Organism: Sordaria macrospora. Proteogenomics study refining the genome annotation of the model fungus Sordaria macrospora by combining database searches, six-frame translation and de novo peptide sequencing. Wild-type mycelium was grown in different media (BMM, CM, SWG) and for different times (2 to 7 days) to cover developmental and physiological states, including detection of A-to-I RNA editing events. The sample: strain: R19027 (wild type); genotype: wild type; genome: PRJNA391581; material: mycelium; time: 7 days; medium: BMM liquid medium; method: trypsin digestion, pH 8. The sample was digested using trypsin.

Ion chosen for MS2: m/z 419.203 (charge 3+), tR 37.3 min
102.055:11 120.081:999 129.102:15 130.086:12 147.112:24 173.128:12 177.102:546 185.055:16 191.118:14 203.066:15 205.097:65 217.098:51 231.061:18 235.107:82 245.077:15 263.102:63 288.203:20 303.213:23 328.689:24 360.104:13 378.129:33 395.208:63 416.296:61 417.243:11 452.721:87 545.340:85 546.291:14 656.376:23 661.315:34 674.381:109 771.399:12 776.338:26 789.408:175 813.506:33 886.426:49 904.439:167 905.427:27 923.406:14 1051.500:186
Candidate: GFFDDEELRK [99%]
Modifications: none; Source protein: Nicotinamide N-methyltransferase (SMACR_02565, A0A8S8ZHA8); Location: 258-267; Observed mass: 1254.587 Da; Order not fixed by the main ion series: G1-F2
Assignments: 102.055 -> E immonium; 120.081 -> F immonium; 129.102 -> y1-H2O; 130.086 -> y1-NH3; 147.112 -> y1; 177.102 -> a2; 203.066 -> int(DD-CO); 205.097 -> b2; 231.061 -> int(DD); 235.107 -> int(FD-CO); 245.077 -> int(DE); 263.102 -> int(FD); 303.213 -> y2; 328.689 -> y5-H2O 2+; 360.104 -> int(DDE); 378.129 -> int(FDD); 395.208 -> y6 2+; 416.296 -> y3; 452.721 -> y7 2+; 545.340 -> y4; 656.376 -> y5-H2O; 674.381 -> y5; 771.399 -> y6-H2O; 789.408 -> y6; 886.426 -> y7-H2O; 904.439 -> y7; 1051.500 -> y8